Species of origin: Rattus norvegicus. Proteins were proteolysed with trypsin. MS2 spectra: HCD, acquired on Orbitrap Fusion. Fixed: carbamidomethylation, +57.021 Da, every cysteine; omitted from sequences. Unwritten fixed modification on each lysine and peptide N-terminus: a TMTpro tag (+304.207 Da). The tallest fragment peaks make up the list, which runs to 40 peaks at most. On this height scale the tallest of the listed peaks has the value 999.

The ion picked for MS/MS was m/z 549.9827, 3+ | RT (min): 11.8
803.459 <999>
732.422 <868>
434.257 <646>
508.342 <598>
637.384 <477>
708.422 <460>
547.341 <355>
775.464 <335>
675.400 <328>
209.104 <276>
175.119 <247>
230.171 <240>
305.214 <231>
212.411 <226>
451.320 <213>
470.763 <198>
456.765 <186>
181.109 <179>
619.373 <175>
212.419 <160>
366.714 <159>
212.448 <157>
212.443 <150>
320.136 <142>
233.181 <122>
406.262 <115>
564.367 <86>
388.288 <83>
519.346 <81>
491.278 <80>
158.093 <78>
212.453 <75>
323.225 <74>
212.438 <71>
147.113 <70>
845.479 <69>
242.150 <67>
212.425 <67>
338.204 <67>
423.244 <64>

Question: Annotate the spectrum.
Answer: y1+ = 451.320, y2+ = 508.342, y3+ = 637.384, y4+ = 708.422, y5+ = 845.479, y5++ = 423.244, b1+ = 434.257, b2+ = 547.341, b3+ = 675.400, b4+ = 732.422, b5+ = 803.459, b6++ = 470.763, y3-H2O+ = 619.373, a1+ = 406.262, a2+ = 519.346, a5+ = 775.464, int. AH-CO = 181.109, int. AH = 209.104, int. LQ = 242.150, intact tag = 305.214

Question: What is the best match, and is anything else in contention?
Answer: ELQGAHAEGK (0.99)

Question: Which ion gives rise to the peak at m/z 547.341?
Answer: The peak at m/z 547.341 comes from b2+, that is, the first 2 residues (EL), charge 1+.

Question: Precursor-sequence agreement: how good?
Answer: Referenced to the computed m/z of 549.9818, the error is +1.5 ppm.